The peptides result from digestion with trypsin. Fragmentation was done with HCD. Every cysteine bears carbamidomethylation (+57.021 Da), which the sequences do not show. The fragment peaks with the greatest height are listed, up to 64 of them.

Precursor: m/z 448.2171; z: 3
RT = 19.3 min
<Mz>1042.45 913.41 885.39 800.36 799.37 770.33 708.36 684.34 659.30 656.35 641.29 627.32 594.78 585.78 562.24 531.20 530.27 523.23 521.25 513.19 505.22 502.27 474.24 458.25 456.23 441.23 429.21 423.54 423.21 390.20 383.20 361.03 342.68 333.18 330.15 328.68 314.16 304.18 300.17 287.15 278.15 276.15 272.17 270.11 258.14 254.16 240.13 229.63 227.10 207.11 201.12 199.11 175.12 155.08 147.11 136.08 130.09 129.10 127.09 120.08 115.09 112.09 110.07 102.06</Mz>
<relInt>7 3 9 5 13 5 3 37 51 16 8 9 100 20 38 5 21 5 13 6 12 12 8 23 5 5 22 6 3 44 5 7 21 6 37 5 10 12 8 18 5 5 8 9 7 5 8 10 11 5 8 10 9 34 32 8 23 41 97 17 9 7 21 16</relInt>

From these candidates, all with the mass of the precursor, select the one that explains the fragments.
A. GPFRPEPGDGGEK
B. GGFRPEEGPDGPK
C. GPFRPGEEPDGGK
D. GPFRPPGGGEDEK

A, which is GPFRPEPGDGGEK. Matched b and y ions: 17 for A, 3 for B, 8 for C and 9 for D.

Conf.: confident
Fragment assignments: 147.11 y1 | 276.15 y2 | 333.18 y3 | 390.20 y4 | 505.22 y5 | 562.24 y6 | 659.30 y7 | 330.15 y7++ | 885.39 y9 | 521.25 y10++ | 594.78 y11++ | 429.21 y12+++ | 155.08 b2 | 458.25 b4 | 229.63 b4++ | 278.15 b5++ | 684.34 b6 | 342.68 b6++ | 129.10 y1-H2O | 130.09 y1-NH3 | 258.14 y2-H2O | 641.29 y7-H2O | 770.33 y8-H2O | 585.78 y11-H2O++ | 441.23 b4-NH3 | 127.09 a2 | 656.35 a6 | 199.11 PE-CO internal | 227.10 PE internal | 254.16 RP internal | 270.11 PGD internal | 304.18 FR internal | 383.20 RPE internal | 513.19 PGDGGE internal | 530.27 FRPE internal | 627.32 PFRPE internal | 102.06 imm. E | 112.09 imm. R-NH3 | 120.08 imm. F